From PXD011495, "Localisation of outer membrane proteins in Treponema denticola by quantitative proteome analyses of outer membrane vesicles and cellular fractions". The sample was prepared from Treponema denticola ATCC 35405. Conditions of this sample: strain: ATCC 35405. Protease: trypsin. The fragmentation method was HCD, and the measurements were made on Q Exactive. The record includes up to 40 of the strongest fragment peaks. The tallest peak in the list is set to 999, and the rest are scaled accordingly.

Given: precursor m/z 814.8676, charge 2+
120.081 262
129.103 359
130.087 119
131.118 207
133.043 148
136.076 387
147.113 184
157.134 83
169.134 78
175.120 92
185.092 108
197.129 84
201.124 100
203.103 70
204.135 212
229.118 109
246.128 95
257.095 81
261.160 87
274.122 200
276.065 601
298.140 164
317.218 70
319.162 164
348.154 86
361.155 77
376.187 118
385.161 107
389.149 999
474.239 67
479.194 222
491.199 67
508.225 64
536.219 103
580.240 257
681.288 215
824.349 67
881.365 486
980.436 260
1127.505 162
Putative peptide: IC(cam)DLFVGE(me)TTC(cam)DGK
Confidence: probable, 90%
Not ruled out: none found
Calculated monoisotopic mass: 1627.7222 Da; Precursor mass error: -0.9 ppm; Share of listed intensity explained: 78%; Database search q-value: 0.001; From protein: (R)-2-hydroxyglutaryl-CoA dehydratase, beta subunit, putative (TDE_0389, Q73QQ4); Position in protein: 122-135; Taxon: Treponema denticola; Precursor neutral mass: 1627.721 Da; Order taken from the database: I1-C2
Assigned peaks:
ion	m/z
y1 +K	147.113
y2 +G	204.135
y3 +D	319.162
y4 +C(cam)	479.194
y5 +T	580.240
y6 +T	681.288
y7 +E(me)	824.349
y8 +G	881.365
y9 +V	980.436
y10 +F	1127.505
b2 +IC(cam)	274.122
b3 +D	389.149
y1-H2O	129.103
y1-NH3	130.087
a2	246.128
a3	361.155
internal TT-H2O	185.092
internal DL-CO	201.124
internal TT	203.103
internal DL	229.118
internal LF	261.160
internal C(cam)D	276.065
internal DLF	376.187
internal C(cam)DLF	536.219
F immonium	120.081
C(cam) immonium	133.043